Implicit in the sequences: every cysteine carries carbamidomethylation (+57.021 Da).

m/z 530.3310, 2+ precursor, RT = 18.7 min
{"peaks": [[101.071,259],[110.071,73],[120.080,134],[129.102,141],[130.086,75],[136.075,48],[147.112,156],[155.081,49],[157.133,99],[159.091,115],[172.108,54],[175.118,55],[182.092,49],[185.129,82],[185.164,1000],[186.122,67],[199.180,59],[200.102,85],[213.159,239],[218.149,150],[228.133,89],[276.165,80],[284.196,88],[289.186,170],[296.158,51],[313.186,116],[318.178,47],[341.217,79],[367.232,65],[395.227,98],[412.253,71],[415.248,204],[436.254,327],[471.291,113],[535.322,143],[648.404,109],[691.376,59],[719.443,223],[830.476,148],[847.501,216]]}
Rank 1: LVQALVFAAK
ID confidence: firm, 99%
Alternatives: n/a
Modifications: none
Elemental formula: C51H86N12O12
Calculated monoisotopic mass: 1058.6488 Da
Mass error: -1.3 ppm
Matched intensity: 80%
Bonds covered: 8 of 9
Stretches of unproven order: L1-V2
Ion assignments: imm. Q at 101.071 | imm. F at 120.080 | y1-H2O at 129.102 | y1-NH3 at 130.086 | y1 at 147.112 | internal AL-CO at 157.133 | internal QA-CO at 172.108 | internal AL at 185.129 | a2 at 185.164 | internal QA at 200.102 | b2 at 213.159 | y2 at 218.149 | internal VQ at 228.133 | internal ALV at 284.196 | y3 at 289.186 | internal QAL at 313.186 | internal VFA at 318.178 | b3 at 341.217 | b4-NH3 at 395.227 | b4 at 412.253 | y4 at 436.254 | y5 at 535.322 | y6 at 648.404 | y7 at 719.443 | y8-NH3 at 830.476 | y8 at 847.501

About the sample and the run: Proteins were proteolysed with trypsin. These are HCD spectra acquired on Q Exactive HF.